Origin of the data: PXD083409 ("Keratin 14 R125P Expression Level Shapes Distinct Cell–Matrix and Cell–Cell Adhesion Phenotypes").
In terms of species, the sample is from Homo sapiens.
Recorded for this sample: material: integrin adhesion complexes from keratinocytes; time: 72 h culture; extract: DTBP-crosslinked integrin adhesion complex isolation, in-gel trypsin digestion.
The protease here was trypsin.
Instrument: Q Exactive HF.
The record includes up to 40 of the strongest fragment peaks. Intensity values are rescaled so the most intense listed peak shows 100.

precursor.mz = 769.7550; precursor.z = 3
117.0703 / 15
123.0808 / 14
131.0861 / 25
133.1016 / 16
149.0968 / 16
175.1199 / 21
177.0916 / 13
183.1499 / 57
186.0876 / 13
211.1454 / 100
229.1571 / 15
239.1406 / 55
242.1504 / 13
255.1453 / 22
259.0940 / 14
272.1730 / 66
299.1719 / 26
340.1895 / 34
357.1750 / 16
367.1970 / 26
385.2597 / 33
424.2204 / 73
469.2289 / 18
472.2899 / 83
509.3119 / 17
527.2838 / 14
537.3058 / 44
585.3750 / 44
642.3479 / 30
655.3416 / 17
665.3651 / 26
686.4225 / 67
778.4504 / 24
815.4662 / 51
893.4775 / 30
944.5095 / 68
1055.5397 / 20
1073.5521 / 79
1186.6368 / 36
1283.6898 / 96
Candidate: (ac)-TLQGLQLDLPLEEETLSLPR
Confidence in the match: 80%
Measured neutral mass: 2306.243 Da
Assignments: 175.1199 [y1], 183.1499 [int. LP-CO], 186.0876 [int. QG], 211.1454 [int. LP], 229.1571 [a2], 239.1406 [b2-H2O], 242.1504 [int. LQ], 255.1453 [y2-NH3], 259.0940 [int. EE], 272.1730 [y2], 299.1719 [int. LQG], 340.1895 [int. PLE], 367.1970 [b3-H2O], 385.2597 [y3], 424.2204 [b4-H2O], 469.2289 [int. PLEE], 472.2899 [y4], 537.3058 [b5-H2O], 585.3750 [y5], 642.3479 [y11++], 665.3651 [b6-H2O], 686.4225 [y6], 778.4504 [b7-H2O], 815.4662 [y7], 893.4775 [b8-H2O], 944.5095 [y8], 1055.5397 [y9-H2O], 1073.5521 [y9], 1186.6368 [y10], 1283.6898 [y11]